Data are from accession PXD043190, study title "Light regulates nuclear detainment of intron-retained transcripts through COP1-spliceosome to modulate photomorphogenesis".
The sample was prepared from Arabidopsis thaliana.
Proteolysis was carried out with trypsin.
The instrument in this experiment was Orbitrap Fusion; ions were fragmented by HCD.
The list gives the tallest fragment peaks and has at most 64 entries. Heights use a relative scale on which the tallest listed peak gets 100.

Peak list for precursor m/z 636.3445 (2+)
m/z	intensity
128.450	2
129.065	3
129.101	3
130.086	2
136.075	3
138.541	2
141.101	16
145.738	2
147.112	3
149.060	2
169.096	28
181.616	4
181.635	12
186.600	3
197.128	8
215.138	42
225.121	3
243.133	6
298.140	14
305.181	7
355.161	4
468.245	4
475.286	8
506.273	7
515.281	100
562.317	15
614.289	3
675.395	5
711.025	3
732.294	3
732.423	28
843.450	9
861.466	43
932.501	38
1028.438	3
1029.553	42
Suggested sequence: EIPAEGLSGLGTK
Est. probability: 99%
Monoisotopic mass: 1270.6769 Da; Share of listed intensity explained: 89%; Bonds covered: 9 of 12; Cleavage: one end was not made by the enzyme
Fragment annotation:
128.450	2	?
129.065	3	?
129.101	3	y1-H2O
130.086	2	y1-NH3
136.075	3	?
138.541	2	?
141.101	16	int(PA-CO)
145.738	2	?
147.112	3	y1
149.060	2	?
169.096	28	int(PA)
181.616	4	?
181.635	12	?
186.600	3	?
197.128	8	?
215.138	42	a2
225.121	3	b2-H2O
243.133	6	b2
298.140	14	int(PAE)
305.181	7	y3
355.161	4	int(PAEG)
468.245	4	int(PAEGL)
475.286	8	y5
506.273	7	y11-H2O 2+
515.281	100	y11 2+
562.317	15	y6
614.289	3	?
675.395	5	y7
711.025	3	?
732.294	3	?
732.423	28	y8
843.450	9	y9-H2O
861.466	43	y9
932.501	38	y10
1028.438	3	?
1029.553	42	y11